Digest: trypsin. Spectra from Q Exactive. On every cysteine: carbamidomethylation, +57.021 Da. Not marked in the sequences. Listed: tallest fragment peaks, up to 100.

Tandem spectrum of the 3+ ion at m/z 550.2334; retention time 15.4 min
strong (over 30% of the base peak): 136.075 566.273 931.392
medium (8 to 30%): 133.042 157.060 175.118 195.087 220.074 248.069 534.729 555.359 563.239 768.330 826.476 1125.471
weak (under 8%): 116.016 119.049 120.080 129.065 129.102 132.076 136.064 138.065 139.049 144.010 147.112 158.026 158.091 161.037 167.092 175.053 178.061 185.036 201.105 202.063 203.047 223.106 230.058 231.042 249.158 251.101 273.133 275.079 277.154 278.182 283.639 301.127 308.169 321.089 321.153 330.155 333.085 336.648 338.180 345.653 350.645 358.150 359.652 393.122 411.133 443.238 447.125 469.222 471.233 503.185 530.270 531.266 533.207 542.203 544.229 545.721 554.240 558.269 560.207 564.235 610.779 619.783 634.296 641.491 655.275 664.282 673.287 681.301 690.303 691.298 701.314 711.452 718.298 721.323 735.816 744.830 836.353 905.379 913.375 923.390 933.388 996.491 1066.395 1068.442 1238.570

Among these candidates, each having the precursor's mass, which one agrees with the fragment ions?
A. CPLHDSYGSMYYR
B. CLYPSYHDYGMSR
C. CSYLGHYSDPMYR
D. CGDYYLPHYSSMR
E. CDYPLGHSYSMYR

C fits best.

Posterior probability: 0.99
Annotated peaks: 133.042 a1+, 136.075 imm(Y), 158.091 y1-NH3+, 167.092 int GH-CO, 175.118 y1+, 195.087 int GH, 220.074 a2+, 223.106 int SY-CO, 230.058 b2-H2O+, 248.069 b2+, 249.158 int YL-CO, 251.101 int SY, 273.133 int HY-CO, 277.154 int YL, 283.639 y4++, 301.127 int HY, 308.169 int LGH, 321.153 y2-NH3+, 338.180 y2+, 350.645 b6-H2O++, 358.150 int GHY, 359.652 b6++, 393.122 b3-H2O+, 411.133 b3+, 469.222 y3+, 471.233 int YLGH, 503.185 int HYSD, 533.207 b9-H2O++, 534.729 y8++, 542.203 b9++, 544.229 p-H2O+++, 554.240 y9-H2O++, 563.239 y9++, 566.273 y4+, 610.779 y10-H2O++, 619.783 y10++, 681.301 y5+, 690.303 a6+, 701.314 y11++, 718.298 b6+, 735.816 y12-H2O++, 744.830 y12++, 768.330 y6+, 913.375 y7-H2O+, 931.392 y7+, 1068.442 y8+, 1125.471 y9+, 1238.570 y10+